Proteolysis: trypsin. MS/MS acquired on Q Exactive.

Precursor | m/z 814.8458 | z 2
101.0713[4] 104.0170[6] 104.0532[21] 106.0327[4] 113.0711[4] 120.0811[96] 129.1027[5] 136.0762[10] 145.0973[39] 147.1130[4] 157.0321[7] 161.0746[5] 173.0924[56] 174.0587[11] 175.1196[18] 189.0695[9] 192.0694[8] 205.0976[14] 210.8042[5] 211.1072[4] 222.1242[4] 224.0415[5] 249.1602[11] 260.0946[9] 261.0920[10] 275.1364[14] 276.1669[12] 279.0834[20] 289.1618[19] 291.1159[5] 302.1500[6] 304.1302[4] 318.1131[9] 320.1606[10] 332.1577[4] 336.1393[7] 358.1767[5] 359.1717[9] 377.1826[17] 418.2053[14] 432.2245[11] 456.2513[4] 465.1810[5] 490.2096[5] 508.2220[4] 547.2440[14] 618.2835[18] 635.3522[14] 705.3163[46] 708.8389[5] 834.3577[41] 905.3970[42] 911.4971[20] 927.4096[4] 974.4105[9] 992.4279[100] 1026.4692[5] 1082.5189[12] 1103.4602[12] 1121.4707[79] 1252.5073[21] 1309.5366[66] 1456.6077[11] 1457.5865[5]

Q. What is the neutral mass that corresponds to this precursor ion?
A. In daltons, 1627.677, from (m/z − 1.00728) × 2.

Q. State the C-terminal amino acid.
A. Arginine, written R.

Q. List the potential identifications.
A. TAFGMESAESAEENR, probability 99%

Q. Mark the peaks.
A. 175.1196 (y1), 289.1618 (y2), 418.2053 (y3), 547.2440 (y4), 618.2835 (y5), 705.3163 (y6), 834.3577 (y7), 905.3970 (y8), 992.4279 (y9), 1121.4707 (y10), 1252.5073 (y11), 1309.5366 (y12), 1456.6077 (y13), 173.0924 (b2), 320.1606 (b3), 377.1826 (b4), 508.2220 (b5), 974.4105 (y9-H2O), 1103.4602 (y10-H2O), 302.1500 (b3-H2O), 359.1717 (b4-H2O), 490.2096 (b5-H2O), 145.0973 (a2), 161.0746 (internal GM-CO), 189.0695 (internal GM), 205.0976 (internal FG), 261.0920 (internal ME), 318.1131 (internal GME), 336.1393 (internal FGM), 465.1810 (internal FGME), 104.0532 (imm(M)), 120.0811 (imm(F))

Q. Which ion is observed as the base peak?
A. m/z: 992.4279 | Ion: y9 | Description: the last 9 residues (SAESAEENR), charge 1+

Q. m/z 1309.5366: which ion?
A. The peak at m/z 1309.5366 is the ion y12, which here means the last 12 residues (GMESAESAEENR), charge 1+.